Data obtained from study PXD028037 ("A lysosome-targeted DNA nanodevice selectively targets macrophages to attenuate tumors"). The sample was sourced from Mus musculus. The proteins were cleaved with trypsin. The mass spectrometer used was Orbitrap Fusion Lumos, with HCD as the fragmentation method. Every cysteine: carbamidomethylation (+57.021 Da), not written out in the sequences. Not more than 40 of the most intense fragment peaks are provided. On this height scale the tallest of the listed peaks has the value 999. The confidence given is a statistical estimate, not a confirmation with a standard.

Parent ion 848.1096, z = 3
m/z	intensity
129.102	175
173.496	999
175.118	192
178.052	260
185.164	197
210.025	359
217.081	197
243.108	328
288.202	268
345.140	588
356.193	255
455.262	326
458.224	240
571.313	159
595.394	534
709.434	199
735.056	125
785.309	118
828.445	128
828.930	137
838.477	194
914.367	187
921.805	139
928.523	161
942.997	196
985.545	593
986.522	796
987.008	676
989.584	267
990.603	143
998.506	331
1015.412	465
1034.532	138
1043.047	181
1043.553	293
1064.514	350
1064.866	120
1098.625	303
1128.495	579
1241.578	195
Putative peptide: SEQLLSTQGDASQVIGPLTEGQKR
P(correct): 90%
Error: +1.4 ppm
Share of listed intensity explained: 34%
Bonds covered: 10 of 23
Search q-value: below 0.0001
Protein: Conserved oligomeric Golgi complex subunit 5 (Cog5, Q8C0L8)
Location: 522-545
Organism: Mus musculus
Measured neutral mass: 2541.307 Da
Residues the ladder does not order: S1-E2, T7-Q8, G9-V14, P17-K23
Annotated peaks: 175.118 y1 | 217.081 b2 | 345.140 b3 | 458.224 b4 | 571.313 b5 | 828.445 y16++ | 928.523 y8 | 942.997 y18++ | 985.545 y9 | 986.522 y19++ | 1034.532 y20-NH3++ | 1043.047 y20++ | 1043.553 y20++ 13C | 1098.625 y10
Another precursor seems to contribute: ENMQKLEDTEDTLCENPPLLR, charge 3, m/z 849.07; its peaks: 288.202 y2 | 595.394 y5 | 709.434 y6 | 838.477 y7 | 998.506 y8